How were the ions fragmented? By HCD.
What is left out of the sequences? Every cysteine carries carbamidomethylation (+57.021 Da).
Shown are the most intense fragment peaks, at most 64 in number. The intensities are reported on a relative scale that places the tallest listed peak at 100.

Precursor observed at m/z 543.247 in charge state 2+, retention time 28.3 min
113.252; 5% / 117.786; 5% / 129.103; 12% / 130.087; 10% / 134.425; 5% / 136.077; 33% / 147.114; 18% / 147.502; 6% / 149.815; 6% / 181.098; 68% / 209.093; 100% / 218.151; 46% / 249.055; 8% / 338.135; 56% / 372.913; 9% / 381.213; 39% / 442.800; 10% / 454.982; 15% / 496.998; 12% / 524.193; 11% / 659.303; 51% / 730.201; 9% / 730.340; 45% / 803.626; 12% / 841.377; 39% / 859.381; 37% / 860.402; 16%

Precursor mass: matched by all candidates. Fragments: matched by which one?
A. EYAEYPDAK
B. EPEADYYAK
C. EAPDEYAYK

B, which is EPEADYYAK.

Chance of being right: 99%
Assignments: 129.103: y1-H2O, 130.087: y1-NH3, 136.077: imm Y, 147.114: y1, 209.093: b2-H2O, 218.151: y2, 338.135: b3-H2O, 381.213: y3, 524.193: b5-H2O, 659.303: y5, 730.340: y6, 841.377: y7-H2O, 859.381: y7